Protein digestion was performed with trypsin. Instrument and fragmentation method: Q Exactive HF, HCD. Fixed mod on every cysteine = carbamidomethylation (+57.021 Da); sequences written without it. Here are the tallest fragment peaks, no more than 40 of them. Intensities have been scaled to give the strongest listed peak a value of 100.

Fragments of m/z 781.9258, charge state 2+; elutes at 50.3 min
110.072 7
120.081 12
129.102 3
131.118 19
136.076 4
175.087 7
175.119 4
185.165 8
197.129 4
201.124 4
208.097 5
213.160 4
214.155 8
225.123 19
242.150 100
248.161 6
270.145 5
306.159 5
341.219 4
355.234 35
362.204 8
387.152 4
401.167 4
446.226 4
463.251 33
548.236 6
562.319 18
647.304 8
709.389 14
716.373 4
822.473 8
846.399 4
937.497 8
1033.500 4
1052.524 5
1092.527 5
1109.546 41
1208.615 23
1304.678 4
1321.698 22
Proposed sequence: IQLVGDDLFVTNTK, 0.99
Elemental formula: C70H115N17O23 | Share of listed intensity explained: 84% | Bond coverage: 11 of 13 | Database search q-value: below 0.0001 | Stretches of unproven order: I1-Q2, T13-K14
Peak annotations:
120.081,imm(F)
129.102,y1-18
185.165,internal-LV-28
201.124,internal-VT
213.160,internal-LV
214.155,a2
225.123,b2-17
242.150,b2
248.161,y2
341.219,internal-QLV
355.234,b3
362.204,y3
387.152,internal-VGDD
401.167,internal-GDDL
446.226,y4-17
463.251,y4
562.319,y5
709.389,y6
716.373,y13-18^2
822.473,y7
937.497,y8
1052.524,y9
1092.527,y10-17
1109.546,y10
1208.615,y11
1304.678,y12-17
1321.698,y12